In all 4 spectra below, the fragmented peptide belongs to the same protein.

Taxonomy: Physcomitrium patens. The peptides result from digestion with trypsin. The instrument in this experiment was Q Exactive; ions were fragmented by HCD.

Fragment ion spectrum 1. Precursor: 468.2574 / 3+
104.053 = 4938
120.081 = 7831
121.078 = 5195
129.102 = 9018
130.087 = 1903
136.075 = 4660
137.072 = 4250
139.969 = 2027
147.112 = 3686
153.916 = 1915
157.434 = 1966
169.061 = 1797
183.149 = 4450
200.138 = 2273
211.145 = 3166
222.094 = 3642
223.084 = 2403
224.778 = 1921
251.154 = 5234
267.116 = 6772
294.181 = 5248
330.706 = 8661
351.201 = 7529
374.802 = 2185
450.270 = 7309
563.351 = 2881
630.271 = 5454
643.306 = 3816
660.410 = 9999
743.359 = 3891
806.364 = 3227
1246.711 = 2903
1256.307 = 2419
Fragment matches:
* 147.112 = y1 +K
* 294.181 = y2 +F
* 351.201 = y3 +G
* 450.270 = y4 +V
* 563.351 = y5 +L
* 660.410 = y6 +P
* 330.706 = y6 2+
* 200.138 = b2 +AK
* 630.271 = b6
* 743.359 = b7 +L
* 129.102 = y1-H2O
* 130.087 = y1-NH3
* 183.149 = LP-CO internal
* 211.145 = LP internal
* 120.081 = Imm-F
Peptide call: AKEEGDLPLVGFK
Probability: 0.99

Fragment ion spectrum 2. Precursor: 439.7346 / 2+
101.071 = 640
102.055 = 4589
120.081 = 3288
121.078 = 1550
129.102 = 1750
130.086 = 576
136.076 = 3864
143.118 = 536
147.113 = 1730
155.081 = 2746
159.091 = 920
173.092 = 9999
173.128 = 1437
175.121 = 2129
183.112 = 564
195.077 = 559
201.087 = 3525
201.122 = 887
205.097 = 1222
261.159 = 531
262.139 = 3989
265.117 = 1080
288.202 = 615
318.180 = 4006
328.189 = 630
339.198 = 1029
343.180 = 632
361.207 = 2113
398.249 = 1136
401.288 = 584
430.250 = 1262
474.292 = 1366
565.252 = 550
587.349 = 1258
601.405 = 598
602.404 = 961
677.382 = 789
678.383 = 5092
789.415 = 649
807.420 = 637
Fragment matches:
* 147.113 = y1 +K
* 262.139 = y2 +D
* 361.207 = y3 +V
* 474.292 = y4 +L
* 678.383 = y6 +GF
* 807.420 = y7 +E
* 201.087 = b2 +AE
* 129.102 = y1-H2O
* 130.086 = y1-NH3
* 789.415 = y7-H2O
* 173.092 = a2
* 205.097 = GF internal
* 261.159 = FL internal
* 318.180 = GFL internal
* 102.055 = Imm-E
* 120.081 = Imm-F
Peptide call: AEGFLVDK
Probability: 0.99

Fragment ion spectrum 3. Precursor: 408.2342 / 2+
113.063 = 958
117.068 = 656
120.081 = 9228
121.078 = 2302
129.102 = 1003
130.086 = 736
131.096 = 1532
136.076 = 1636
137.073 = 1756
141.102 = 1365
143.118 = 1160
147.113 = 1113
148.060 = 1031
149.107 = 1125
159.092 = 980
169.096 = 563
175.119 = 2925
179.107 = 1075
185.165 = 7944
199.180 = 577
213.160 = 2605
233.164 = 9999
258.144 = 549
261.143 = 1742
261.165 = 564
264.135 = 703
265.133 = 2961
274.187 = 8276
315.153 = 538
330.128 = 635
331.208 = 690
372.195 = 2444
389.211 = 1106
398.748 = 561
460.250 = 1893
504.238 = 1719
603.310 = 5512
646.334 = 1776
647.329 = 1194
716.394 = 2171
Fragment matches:
* 175.119 = y1 +R
* 274.187 = y2 +V
* 389.211 = y3 +D
* 504.238 = y4 +D
* 603.310 = y5 +V
* 716.394 = y6 +L
* 213.160 = b2 +VL
* 185.165 = a2
* 330.128 = VDD internal
Peptide call: VLVDDVR
Probability: 0.99

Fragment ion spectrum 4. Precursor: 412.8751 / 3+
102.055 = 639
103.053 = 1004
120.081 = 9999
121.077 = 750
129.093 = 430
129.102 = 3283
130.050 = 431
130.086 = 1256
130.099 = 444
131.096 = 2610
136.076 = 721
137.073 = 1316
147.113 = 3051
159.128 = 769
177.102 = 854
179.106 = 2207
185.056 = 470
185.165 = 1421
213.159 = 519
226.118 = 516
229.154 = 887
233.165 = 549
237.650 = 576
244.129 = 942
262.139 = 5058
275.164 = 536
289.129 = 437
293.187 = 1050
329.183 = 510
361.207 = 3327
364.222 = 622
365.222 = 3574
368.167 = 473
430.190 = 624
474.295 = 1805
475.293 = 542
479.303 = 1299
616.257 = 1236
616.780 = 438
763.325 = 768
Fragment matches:
* 147.113 = y1 +K
* 262.139 = y2 +D
* 361.207 = y3 +V
* 474.295 = y4 +L
* 237.650 = y4 2+
* 430.190 = b4
* 616.257 = b6 +EG
* 763.325 = b7 +F
* 129.102 = y1-H2O
* 130.086 = y1-NH3
* 244.129 = y2-H2O
* 185.165 = LV-CO internal
* 213.159 = LV internal
* 329.183 = KAE internal
* 102.055 = Imm-E
* 120.081 = Imm-F
Peptide call: DDKAEGFLVDK
Probability: 0.99

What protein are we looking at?
6-phosphogluconate dehydrogenase, decarboxylating (LOC112292009, A9SCV7).

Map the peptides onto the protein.
AKEEGDLPLVGFK (54-66), DDKAEGFLVDK (253-263), AEGFLVDK (256-263), VLVDDVR (332-338).

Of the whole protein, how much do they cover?
Out of 500 residues, 31; that is 6%.